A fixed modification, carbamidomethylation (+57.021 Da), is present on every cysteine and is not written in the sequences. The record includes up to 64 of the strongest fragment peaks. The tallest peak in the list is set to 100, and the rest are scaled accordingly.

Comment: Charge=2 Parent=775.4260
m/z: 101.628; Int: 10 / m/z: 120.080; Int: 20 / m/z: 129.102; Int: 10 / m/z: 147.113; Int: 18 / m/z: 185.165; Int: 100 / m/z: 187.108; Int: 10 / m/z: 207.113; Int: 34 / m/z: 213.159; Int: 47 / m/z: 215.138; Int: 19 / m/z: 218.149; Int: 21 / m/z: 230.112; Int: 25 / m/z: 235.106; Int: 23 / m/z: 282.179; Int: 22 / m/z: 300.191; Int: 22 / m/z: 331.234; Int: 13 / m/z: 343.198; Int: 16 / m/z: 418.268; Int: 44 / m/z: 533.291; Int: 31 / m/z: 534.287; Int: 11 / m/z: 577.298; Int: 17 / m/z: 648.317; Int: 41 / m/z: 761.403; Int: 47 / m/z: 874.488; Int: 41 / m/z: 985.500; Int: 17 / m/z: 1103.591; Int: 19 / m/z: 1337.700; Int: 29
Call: VLSFTQLIDN[+0.9840]SIAK
ID confidence: 98%
Modifications: deamidation on N10; Chemical formula: C70H116N16O23; Theoretical neutral mass: 1548.8399 Da; Precursor mass error: -1.6 ppm; Bonds covered: 11 of 13; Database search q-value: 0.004; Neutral mass: 1548.837 Da
Annotation:
m/z: 101.628; Int: 10 unknown / m/z: 120.080; Int: 20 imm F / m/z: 129.102; Int: 10 y1-H2O+ / m/z: 147.113; Int: 18 y1+ / m/z: 185.165; Int: 100 a2+ / m/z: 187.108; Int: 10 unknown / m/z: 207.113; Int: 34 internal SF-CO / m/z: 213.159; Int: 47 b2+ / m/z: 215.138; Int: 19 unknown / m/z: 218.149; Int: 21 y2+ / m/z: 230.112; Int: 25 internal TQ / m/z: 235.106; Int: 23 internal SF / m/z: 282.179; Int: 22 b3-H2O+ / m/z: 300.191; Int: 22 b3+ / m/z: 331.234; Int: 13 y3+ / m/z: 343.198; Int: 16 internal TQL / m/z: 418.268; Int: 44 y4+ / m/z: 533.291; Int: 31 y5+ / m/z: 534.287; Int: 11 unknown / m/z: 577.298; Int: 17 unknown / m/z: 648.317; Int: 41 y6+ / m/z: 761.403; Int: 47 y7+ / m/z: 874.488; Int: 41 y8+ / m/z: 985.500; Int: 17 unknown / m/z: 1103.591; Int: 19 y10+ / m/z: 1337.700; Int: 29 y12+

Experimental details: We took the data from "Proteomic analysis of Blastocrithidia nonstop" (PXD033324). Sample details: organism: Blastocrithidia nonstop; strain: p57; material: cells; extract: tryptic peptides (FASP). The protease used was trypsin. Fragmentation was carried out by HCD, with LTQ Orbitrap Elite as the instrument.